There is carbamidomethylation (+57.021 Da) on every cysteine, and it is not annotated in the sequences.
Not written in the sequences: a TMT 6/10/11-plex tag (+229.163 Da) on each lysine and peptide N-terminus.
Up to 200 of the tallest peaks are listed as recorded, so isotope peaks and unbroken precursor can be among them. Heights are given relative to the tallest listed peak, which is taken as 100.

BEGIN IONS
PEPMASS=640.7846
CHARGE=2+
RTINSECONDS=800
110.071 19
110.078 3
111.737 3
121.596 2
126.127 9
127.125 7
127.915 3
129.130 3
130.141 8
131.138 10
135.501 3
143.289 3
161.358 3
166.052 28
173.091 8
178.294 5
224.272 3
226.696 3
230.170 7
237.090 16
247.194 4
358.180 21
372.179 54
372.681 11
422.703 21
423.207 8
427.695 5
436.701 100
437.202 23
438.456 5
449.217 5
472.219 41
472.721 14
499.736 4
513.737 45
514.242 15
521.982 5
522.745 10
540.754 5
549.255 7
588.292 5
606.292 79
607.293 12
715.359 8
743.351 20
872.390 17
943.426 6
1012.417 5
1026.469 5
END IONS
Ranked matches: {"SSSDHEATAM(ox)": "99%"}
Formula: C47[13C]4H82N13[15N]O22S
Calculated mass: 1279.5553 Da
Mass error: -0.5 ppm
Share of listed intensity explained: 83%
Bond coverage: 6 of 9
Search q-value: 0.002
Observed mass: 1279.555 Da
Ion assignments:
436.701 → b6²⁺
606.292 → b4
372.179 → b5²⁺
513.737 → b8-H2O²⁺
472.219 → b7²⁺
166.052 → y1
437.202 → b6²⁺ isotope
743.351 → b5
110.071 → H immonium
872.390 → b6
237.090 → y2
514.242 → b8-H2O²⁺ isotope
472.721 → b7²⁺ isotope
607.293 → b4 isotope
372.681 → b5²⁺ isotope
522.745 → b8²⁺
131.138 → reporter ion
126.127 → reporter ion
130.141 → reporter ion
173.091 → y2-CH4SO
715.359 → a5
549.255 → b9-H2O²⁺
230.170 → tag ion
127.125 → reporter ion
943.426 → b7
427.695 → b6-H2O²⁺
1026.469 → b8-H2O
129.130 → reporter ion

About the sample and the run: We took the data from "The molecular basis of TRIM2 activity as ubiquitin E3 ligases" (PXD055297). Species listed for the study: Homo sapiens and Mus musculus. The sample: method: TMT isobaric labelling, high pH reversed-phase fractionation, nanoLC-MS/MS DDA; fraction: fraction 10. The protein sample was treated with trypsin for digestion. Ions fragmented via HCD.